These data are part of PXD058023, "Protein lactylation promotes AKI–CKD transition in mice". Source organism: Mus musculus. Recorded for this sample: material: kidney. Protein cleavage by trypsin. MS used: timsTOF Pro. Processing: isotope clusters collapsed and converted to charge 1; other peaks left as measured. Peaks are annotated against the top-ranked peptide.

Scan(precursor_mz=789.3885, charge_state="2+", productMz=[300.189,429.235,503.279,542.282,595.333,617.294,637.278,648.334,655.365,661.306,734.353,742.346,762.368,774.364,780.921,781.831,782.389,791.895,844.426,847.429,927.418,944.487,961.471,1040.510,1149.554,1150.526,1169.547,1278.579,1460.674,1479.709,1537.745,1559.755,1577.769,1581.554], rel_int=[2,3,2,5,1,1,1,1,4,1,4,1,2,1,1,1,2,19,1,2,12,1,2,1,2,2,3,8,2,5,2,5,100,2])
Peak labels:
m/z 734.353: y6
m/z 847.429: y7 +I
m/z 961.471: y8 +N
m/z 1149.554: y10 +GM
m/z 1278.579: y11 +E
m/z 300.189: b2 +VK[Lactyl]
m/z 429.235: b3 +E
m/z 617.294: b5 +GM
m/z 844.426: b7 +NI
m/z 1460.674: y12-H2O
m/z 1577.769: precursor
Peptide candidates:
1) VK[Lactyl]EGMNIVEAMER (confidence 0.40)